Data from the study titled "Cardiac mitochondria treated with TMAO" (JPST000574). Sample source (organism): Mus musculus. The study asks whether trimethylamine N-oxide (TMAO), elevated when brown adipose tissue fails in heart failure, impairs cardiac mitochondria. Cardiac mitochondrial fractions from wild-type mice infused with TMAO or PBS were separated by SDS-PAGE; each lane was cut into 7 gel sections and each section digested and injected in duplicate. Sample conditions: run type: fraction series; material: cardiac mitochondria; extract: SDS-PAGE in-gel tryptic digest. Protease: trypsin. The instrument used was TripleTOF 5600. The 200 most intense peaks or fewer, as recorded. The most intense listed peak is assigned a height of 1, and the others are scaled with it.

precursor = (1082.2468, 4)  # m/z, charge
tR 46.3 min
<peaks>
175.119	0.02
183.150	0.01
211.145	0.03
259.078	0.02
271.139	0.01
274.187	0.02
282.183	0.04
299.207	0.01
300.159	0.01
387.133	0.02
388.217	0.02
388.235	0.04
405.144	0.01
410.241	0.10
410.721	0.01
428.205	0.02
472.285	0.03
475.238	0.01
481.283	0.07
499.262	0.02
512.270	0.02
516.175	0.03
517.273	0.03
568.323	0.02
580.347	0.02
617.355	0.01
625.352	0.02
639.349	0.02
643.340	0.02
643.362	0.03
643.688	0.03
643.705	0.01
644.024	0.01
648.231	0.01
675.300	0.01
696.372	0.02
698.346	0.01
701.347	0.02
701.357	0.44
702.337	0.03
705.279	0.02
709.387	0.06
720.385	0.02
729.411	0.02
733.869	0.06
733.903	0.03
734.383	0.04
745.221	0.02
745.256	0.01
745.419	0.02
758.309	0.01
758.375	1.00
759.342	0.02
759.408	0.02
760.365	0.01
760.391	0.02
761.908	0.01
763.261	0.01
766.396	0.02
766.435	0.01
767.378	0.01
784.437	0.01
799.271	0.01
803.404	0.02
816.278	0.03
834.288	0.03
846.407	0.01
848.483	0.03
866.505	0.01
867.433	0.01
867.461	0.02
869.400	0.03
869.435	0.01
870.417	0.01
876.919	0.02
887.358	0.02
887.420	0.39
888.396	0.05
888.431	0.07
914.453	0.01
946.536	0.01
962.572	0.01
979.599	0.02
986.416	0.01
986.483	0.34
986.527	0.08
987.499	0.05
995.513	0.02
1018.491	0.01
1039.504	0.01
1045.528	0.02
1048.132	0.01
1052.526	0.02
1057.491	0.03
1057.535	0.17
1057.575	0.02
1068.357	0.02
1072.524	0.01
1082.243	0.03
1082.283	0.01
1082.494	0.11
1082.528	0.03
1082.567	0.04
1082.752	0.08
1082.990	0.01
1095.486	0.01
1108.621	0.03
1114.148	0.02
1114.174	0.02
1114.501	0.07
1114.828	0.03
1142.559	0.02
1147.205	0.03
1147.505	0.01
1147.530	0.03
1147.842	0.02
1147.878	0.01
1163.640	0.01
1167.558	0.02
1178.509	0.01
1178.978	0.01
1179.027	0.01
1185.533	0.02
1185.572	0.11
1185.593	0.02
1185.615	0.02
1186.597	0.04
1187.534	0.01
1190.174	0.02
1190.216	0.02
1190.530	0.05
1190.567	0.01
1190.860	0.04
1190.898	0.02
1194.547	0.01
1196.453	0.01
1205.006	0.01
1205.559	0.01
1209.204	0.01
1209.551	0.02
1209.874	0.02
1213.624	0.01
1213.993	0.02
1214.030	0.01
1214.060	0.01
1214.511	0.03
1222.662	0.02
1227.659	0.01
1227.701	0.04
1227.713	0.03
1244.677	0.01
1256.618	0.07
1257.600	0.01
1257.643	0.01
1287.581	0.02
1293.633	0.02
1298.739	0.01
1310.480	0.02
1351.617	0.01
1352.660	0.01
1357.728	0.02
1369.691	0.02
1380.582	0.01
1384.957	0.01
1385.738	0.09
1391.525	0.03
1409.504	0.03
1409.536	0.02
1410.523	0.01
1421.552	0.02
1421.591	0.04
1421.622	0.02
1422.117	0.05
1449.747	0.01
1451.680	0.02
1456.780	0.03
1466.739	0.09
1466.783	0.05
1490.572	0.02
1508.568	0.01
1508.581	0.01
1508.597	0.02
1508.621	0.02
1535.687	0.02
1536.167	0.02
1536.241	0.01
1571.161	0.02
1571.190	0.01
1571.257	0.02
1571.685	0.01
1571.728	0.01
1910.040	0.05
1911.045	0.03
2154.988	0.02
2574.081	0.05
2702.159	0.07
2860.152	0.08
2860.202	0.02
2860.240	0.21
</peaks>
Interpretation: EM(+15.99)QENDASM(+15.99)QNVVFDYLHATAFQGTPLAQAVEGPSENVR
Confidence in the match: 99%
Calculated monoisotopic mass: 4324.9641 Da | Bond coverage: 25 of 38 | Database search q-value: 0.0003 | Organism: Mus musculus | Residues the ladder does not order: E1-Q3, E4-N5, S8-M9, Q10-N11, F14-T20, G24-T25, P34-S35
Fragment matches: 175.119 (y1), 183.150 (int(PL-CO)), 211.145 (int(PL)), 259.078 (b2-H2O), 271.139 (int(AQA)), 274.187 (y2), 282.183 (int(PLA)), 387.133 (b3-H2O), 388.235 (y3), 405.144 (b3), 410.241 (int(PLAQ)), 499.262 (y4-H2O), 516.175 (b4-H2O), 517.273 (y4), 580.347 (int(PLAQAV)), 648.231 (b5), 701.357 (y6), 733.869 (y14 2+), 745.256 (b6-H2O), 758.375 (y7), 763.261 (b6), 816.278 (b7-H2O), 834.288 (b7), 869.400 (y8-H2O), 887.420 (y8), 888.431 (y8 M+1), 986.483 (y9), 1039.504 (y10-H2O), 1057.535 (y10), 1068.357 (b9), 1082.243 (precursor 4+), 1082.494 (precursor 4+ M+1), 1082.752 (precursor 4+ M+2), 1167.558 (y11-H2O), 1178.509 (b20 2+), 1185.593 (y11), 1205.006 (b21-H2O 2+), 1213.993 (b21 2+), 1256.618 (y12), 1310.480 (b11), 1352.660 (y13-NH3), 1369.691 (y13), 1391.525 (b12-H2O), 1409.536 (b12), 1421.622 (b25-H2O 2+), 1422.117 (b25-NH3 2+), 1449.747 (y14-NH3), 1466.739 (y14), 1490.572 (b13-H2O), 1508.621 (b13), 1535.687 (b27 2+), 1571.190 (b28 2+), 1571.685 (b28 2+ M+1), 2574.081 (b22), 2702.159 (b23), 2860.202 (b25)